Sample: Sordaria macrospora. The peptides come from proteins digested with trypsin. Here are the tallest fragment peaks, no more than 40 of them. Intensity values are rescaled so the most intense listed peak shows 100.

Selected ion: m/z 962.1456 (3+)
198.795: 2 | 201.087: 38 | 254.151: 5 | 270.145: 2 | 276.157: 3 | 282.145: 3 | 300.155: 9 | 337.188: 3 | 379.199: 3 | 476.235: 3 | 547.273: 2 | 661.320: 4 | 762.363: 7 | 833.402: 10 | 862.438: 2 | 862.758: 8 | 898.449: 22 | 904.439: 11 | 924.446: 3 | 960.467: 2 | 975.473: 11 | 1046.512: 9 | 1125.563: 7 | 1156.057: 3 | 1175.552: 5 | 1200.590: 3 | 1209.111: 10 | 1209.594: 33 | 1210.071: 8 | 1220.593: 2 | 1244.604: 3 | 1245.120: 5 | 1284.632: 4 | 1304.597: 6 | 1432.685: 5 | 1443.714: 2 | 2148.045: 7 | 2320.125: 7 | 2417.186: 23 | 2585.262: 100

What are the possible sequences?
- EAVPAPATTQAGETKKEEAAAATNAAEEK (prob. 0.99)

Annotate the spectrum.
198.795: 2 ? | 201.087: 38 b2 | 254.151: 5 ? | 270.145: 2 PAT internal | 276.157: 3 y2 | 282.145: 3 b3-H2O | 300.155: 9 b3 | 337.188: 3 PAPA internal | 379.199: 3 b4-H2O | 476.235: 3 y4 | 547.273: 2 y5 | 661.320: 4 y6 | 762.363: 7 y7 | 833.402: 10 y8 | 862.438: 2 ? | 862.758: 8 ? | 898.449: 22 ? | 904.439: 11 y9 | 924.446: 3 y18++ | 960.467: 2 ? | 975.473: 11 y10 | 1046.512: 9 y11 | 1125.563: 7 ? | 1156.057: 3 ? | 1175.552: 5 y12 | 1200.590: 3 y24-NH3++ | 1209.111: 10 y24++ | 1209.594: 33 ? | 1210.071: 8 ? | 1220.593: 2 ? | 1244.604: 3 y25++ | 1245.120: 5 ? | 1284.632: 4 y26-NH3++ | 1304.597: 6 y13 | 1432.685: 5 y14 | 1443.714: 2 ? | 2148.045: 7 y21 | 2320.125: 7 y23 | 2417.186: 23 y24 | 2585.262: 100 y26

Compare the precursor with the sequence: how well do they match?
Theory gives m/z 962.1439; the error is then +1.8 ppm.

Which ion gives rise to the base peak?
m/z 2585.262 is labelled y26, which refers to the last 26 residues (PAPATTQAGETKKEEAAAATNAAEEK), charge 1+.